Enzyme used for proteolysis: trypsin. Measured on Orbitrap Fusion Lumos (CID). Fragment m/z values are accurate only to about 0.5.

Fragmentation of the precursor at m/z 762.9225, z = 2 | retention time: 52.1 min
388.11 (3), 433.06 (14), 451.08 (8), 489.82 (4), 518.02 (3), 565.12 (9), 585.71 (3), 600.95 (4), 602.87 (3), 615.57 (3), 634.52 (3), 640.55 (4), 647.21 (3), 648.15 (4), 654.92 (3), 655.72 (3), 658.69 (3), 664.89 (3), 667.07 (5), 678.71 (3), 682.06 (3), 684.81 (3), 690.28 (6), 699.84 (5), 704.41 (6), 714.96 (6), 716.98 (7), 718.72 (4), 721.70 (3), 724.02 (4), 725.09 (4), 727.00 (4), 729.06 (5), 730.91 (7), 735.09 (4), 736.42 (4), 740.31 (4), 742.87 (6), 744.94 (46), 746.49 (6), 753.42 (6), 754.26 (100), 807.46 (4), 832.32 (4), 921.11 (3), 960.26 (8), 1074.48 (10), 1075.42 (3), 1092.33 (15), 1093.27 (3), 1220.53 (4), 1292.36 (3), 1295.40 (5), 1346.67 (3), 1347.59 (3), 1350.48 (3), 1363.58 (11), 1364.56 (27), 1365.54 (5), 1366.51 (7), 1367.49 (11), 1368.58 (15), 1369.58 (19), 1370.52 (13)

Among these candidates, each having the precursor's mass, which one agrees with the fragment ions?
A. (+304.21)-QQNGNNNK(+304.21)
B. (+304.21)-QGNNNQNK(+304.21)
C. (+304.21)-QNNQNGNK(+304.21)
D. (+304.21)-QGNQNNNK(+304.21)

B fits best. Number of matched b and y ions: 6 for A, 12 for B, 8 for C and 9 for D.

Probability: 99%
Marked peaks: b1+ at 433.06 | y1+ at 451.08 | y2+ at 565.12 | precursor-H2O++ at 754.26 | b5+ at 832.32 | b6+ at 960.26 | y7+ at 1092.33 | y7+ iso1 at 1093.27